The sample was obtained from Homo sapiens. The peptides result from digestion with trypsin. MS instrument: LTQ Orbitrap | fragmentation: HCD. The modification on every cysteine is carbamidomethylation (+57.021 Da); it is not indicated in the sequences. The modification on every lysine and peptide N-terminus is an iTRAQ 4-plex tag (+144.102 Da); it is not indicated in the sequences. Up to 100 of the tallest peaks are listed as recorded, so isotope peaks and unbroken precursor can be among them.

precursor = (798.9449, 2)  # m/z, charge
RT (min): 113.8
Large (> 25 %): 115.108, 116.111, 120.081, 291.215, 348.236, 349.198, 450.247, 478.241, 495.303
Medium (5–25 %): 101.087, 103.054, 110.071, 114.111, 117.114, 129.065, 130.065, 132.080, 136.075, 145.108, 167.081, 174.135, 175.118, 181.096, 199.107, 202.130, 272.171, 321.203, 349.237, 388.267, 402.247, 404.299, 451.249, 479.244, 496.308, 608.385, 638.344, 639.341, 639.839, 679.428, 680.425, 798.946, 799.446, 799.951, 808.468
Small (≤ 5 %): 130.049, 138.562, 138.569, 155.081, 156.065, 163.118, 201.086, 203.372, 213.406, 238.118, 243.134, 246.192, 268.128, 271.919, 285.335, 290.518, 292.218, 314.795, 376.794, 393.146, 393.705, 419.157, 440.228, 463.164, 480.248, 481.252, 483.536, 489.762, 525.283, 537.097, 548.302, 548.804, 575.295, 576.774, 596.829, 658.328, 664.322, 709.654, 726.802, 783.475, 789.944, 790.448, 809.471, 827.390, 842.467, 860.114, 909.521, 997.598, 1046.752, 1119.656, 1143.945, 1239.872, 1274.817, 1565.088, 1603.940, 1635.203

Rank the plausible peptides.
GFEPTLEALFGK (0.99)

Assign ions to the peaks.
reporter ion 114.11
reporter ion 115.11
reporter ion 116.11
reporter ion 117.11
immonium F 120.08
whole tag 145.11
a1 174.14
internal PT-H2O 181.10
internal PT 199.11
internal EA 201.09
b1 202.13
internal LE 243.13
y1 291.22
y1 13C 292.22
a2 321.20
y2 348.24
b2 349.20
y2 13C 349.24
a3 450.25
a3 13C 451.25
b3 478.24
b3 13C 479.24
b3 13C2 480.25
y3 495.30
y3 13C 496.31
b4 575.30
y4 608.39
b5-H2O 658.33
y5 679.43
y5 13C 680.43
precursor-H2O++ 789.94
precursor-H2O++ 13C 790.45
precursor++ 798.95
precursor++ 13C 799.45
precursor++ 13C2 799.95
y6 808.47
y6 13C 809.47
y9 1119.66